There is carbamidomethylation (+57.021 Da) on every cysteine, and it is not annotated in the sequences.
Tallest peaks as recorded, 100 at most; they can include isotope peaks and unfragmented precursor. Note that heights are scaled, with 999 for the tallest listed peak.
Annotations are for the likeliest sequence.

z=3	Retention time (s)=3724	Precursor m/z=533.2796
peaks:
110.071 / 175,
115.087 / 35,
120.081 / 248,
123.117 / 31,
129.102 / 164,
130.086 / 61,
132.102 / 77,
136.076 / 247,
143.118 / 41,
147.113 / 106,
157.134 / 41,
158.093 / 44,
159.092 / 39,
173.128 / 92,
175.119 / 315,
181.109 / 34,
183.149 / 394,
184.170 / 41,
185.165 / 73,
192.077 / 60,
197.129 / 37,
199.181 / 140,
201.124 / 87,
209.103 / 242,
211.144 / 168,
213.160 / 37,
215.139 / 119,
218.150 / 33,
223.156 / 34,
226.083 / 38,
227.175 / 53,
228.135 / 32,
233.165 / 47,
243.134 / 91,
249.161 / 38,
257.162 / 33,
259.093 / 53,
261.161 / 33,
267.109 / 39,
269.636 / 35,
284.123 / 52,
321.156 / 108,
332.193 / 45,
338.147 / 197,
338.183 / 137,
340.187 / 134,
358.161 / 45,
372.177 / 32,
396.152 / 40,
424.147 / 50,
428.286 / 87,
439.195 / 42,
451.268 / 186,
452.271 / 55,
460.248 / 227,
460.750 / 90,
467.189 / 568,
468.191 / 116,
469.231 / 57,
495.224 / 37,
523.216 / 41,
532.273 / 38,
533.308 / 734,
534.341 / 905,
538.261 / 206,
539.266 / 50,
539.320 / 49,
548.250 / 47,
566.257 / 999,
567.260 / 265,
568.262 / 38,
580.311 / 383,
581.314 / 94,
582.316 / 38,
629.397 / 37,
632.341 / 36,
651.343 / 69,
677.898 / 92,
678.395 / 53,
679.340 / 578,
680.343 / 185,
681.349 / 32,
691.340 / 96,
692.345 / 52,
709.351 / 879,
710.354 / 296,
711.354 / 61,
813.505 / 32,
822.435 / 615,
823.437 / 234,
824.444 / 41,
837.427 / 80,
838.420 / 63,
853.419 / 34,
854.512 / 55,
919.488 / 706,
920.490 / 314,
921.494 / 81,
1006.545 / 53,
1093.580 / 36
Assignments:
566.257  b(5)
709.351  y(5)
919.488  y(7)
822.435  y(6)
679.340  b(6)
467.189  b(4)
183.149  int(IP-CO)
580.311  y(4)
175.119  y(1)
920.490  y(7) isotope
710.354  y(5) isotope
567.260  b(5) isotope
136.076  imm(Y)
209.103  b(2)
823.437  y(6) isotope
460.248  y(7)++
538.261  a(5)
338.147  b(3)
451.268  y(3)
680.343  b(6) isotope
110.071  imm(H)
211.144  int(IP)
338.183  y(2)
340.187  int(PLE)
215.139  int(LE-CO)
468.191  b(4) isotope
321.156  y(2)-NH3
691.340  y(5)-H2O
581.314  y(4) isotope
243.134  int(LE)
460.750  y(7)++ isotope
921.494  y(7) 2nd isotope
185.165  int(VI-CO)
651.343  a(6)
711.354  y(5) 2nd isotope
469.231  int(PLEE)
452.271  y(3) isotope
259.093  int(EE)
692.345  y(5)-H2O isotope
539.266  a(5) isotope
548.250  b(5)-H2O
358.161  int(EEV)
158.093  y(1)-NH3
439.195  a(4)
824.444  y(6) 2nd isotope
396.152  int(HEE)
267.109  int(HE)
568.262  b(5) 2nd isotope
582.316  int(PLEEL)
213.160  int(VI)
495.224  int(HEEV)
181.109  a(2)
372.177  int(LEE)
681.349  b(6) 2nd isotope
First choice: AHEEVIPLEELYR, probability 0.99
Modifications: none
Calculated monoisotopic mass: 1596.8148 Da
Matched intensity: 71%
Cleavages seen: 11 of 12
Specificity: one end was not made by the enzyme
Order not shown by the fragments: A1-H2

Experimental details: Digestion enzyme: trypsin. These are HCD spectra acquired on Orbitrap Exploris 480.